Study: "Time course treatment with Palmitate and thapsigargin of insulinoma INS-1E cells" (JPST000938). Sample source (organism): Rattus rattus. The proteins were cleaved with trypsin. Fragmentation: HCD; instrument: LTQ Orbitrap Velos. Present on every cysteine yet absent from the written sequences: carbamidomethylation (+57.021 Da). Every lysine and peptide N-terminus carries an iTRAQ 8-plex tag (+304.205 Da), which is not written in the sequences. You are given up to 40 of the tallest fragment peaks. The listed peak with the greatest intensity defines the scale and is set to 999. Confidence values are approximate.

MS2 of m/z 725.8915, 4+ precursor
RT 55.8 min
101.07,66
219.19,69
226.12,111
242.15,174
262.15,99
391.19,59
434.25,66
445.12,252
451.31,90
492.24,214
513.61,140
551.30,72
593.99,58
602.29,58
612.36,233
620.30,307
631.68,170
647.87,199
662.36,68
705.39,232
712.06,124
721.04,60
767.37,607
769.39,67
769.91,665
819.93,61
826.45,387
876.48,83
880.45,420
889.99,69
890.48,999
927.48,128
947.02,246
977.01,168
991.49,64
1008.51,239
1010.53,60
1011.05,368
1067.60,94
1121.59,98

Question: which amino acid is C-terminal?
The residue is arginine (R).

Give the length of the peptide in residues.
Length: 19 residues.

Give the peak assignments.
262.15 is y2 | 391.19 is y3 | 492.24 is y4 | 620.30 is y5 | 767.37 is y6 | 880.45 is y7 | 1008.51 is y8 | 1121.59 is y9 | 434.25 is b1 | 662.36 is b3 | 612.36 is b5^2 | 647.87 is b6^2 | 705.39 is b7^2 | 769.91 is b8^2 | 826.45 is b9^2 | 890.48 is b10^2 | 947.02 is b11^2 | 1011.05 is b12^2 | 1067.60 is b13^2 | 602.29 is y5-18 | 991.49 is y8-17 | 242.15 is int(LQ) | 101.07 is immonium Q

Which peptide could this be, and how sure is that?
ELDEKADELQLQLFQTESR
Estimated probability: 99%

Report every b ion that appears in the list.
b1, b3, b5, b6, b7, b8, b9, b10, b11, b12 and b13.

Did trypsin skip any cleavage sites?
The count is 1, after K5.